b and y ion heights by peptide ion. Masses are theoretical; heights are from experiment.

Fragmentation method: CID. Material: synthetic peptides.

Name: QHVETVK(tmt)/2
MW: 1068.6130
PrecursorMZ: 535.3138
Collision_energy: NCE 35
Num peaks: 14
247.622 10 b4++
266.125 120 b2
347.680 180 b6++
365.193 170 b3
376.276 999 y1
471.285 90 y6++
475.344 280 y2
494.236 110 b4
576.392 310 y3
595.283 40 b5
694.352 130 b6
705.434 430 y4
804.503 430 y5
941.562 10 y6

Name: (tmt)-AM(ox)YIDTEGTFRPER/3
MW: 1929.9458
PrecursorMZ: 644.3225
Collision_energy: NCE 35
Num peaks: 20
301.207 20 b1
352.696 10 y5++
401.214 50 y3
431.730 280 y7++
448.243 20 b2
496.251 20 y8++
546.775 999 y9++
604.289 40 y10++
611.306 80 b3
660.831 20 y11++
724.390 30 b4
742.362 20 y12++
765.877 60 b11++
805.432 30 y6
814.403 20 b12++
815.880 30 y13++
839.417 280 b5
878.924 270 b13++
940.465 10 b6
1069.507 90 b7

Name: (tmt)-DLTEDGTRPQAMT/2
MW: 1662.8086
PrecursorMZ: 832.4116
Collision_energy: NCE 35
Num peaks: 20
345.197 150 b1
458.281 80 b2
547.254 50 y5
559.329 170 b3
660.317 30 y12++
671.844 50 b10++
688.371 140 b4
703.356 20 y6
707.362 130 b11++
772.882 370 b12++
803.398 999 b5
804.403 270 y7
860.420 40 b6
861.425 999 y8
961.468 40 b7
976.452 120 y9
1105.494 60 y10
1117.569 90 b8
1206.542 100 y11
1319.626 120 y12

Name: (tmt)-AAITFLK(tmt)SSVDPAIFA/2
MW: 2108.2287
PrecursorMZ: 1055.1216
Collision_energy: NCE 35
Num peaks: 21
372.244 10 b2
485.328 20 b3
518.297 20 y5
586.376 20 b4
645.913 20 b8++
689.429 40 b9++
733.445 20 b5
738.963 60 b10++
796.477 999 b11++
819.425 20 y8
845.003 10 b12++
846.529 20 b6
880.522 230 b13++
937.064 380 b14++
1010.598 200 b15++
1203.786 30 b7
1263.715 10 y10
1290.819 10 b8
1377.851 20 b9
1476.919 30 b10
1591.946 60 b11

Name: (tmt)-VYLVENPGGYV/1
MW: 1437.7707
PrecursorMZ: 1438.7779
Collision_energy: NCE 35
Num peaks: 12
492.302 170 b2
605.386 250 b3
606.288 20 y6
704.454 320 b4
833.497 500 b5
834.399 30 y8
947.540 999 b6
1044.593 60 b7
1101.614 90 b8
1110.547 30 y10
1158.636 180 b9
1321.699 490 b10

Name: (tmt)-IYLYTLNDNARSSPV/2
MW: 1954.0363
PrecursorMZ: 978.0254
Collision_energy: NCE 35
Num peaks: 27
343.254 280 b1
506.318 500 b2
545.304 50 y5
616.341 60 y6
619.402 589 b3
730.384 999 y7
782.465 460 b4
783.927 340 b11++
806.902 10 y14++
827.444 90 b12++
845.411 120 y8
870.960 709 b13++
883.513 320 b5
919.486 140 b14++
959.454 200 y9
996.597 140 b6
1072.538 270 y10
1110.640 110 b7
1173.586 549 y11
1225.667 689 b8
1336.649 599 y12
1339.710 60 b9
1410.747 60 b10
1449.733 310 y13
1566.848 10 b11
1612.797 539 y14
1740.912 40 b13

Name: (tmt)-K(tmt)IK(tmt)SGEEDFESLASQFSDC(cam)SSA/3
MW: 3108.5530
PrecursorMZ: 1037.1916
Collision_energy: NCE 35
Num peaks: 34
424.150 20 y4
529.389 60 b3++
539.177 20 y5
572.905 40 b4++
587.428 20 b1
601.415 30 b5++
626.209 50 y6
665.937 110 b6++
700.512 20 b2
730.458 130 b7++
773.277 170 y7
787.971 949 b8++
861.506 150 b9++
901.336 110 y8
926.027 589 b10++
969.543 440 b11++
988.368 150 y9
1026.085 150 b12++
1057.770 10 b3
1059.405 50 y10
1061.604 999 b13++
1105.120 350 b14++
1169.149 819 b15++
1172.489 50 y11
1242.683 699 b16++
1259.521 50 y12
1286.199 210 b17++
1330.866 10 b6
1343.713 380 b18++
1388.563 10 y13
1423.728 60 b19++
1467.244 30 b20++
1535.632 40 y14
1574.936 20 b8

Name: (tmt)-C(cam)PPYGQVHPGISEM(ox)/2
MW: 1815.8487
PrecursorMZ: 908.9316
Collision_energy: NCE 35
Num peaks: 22
382.128 10 y3
390.201 180 b1
487.254 10 b2
552.233 10 y5
584.792 370 b8++
633.319 20 b9++
649.286 589 y6
661.829 80 b10++
714.335 70 y13++
718.371 390 b11++
747.370 60 b4
761.887 70 b12++
786.345 80 y7
804.391 40 b5
826.409 310 b13++
885.413 30 y8
932.450 90 b6
1013.472 10 y9
1031.518 270 b7
1070.494 20 y10
1168.577 999 b8
1427.662 190 y13

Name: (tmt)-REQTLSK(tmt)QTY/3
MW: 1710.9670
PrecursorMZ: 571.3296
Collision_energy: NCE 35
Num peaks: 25
182.081 166 y1
193.639 83 b1++
258.161 333 b2++
283.129 250 y2
322.190 250 b3++
372.714 375 b4++
386.271 125 b1
411.187 250 y3
428.242 83 y5++
429.256 375 b5++
472.772 333 b6++
484.784 166 y6++
515.314 125 b2
643.372 541 b3
651.401 416 b7++
715.430 416 b8++
744.420 291 b4
765.954 208 b9++
768.445 749 y4
855.477 999 y5
857.504 125 b5
944.536 83 b6
968.561 208 y6
1069.609 83 y7
1197.668 83 y8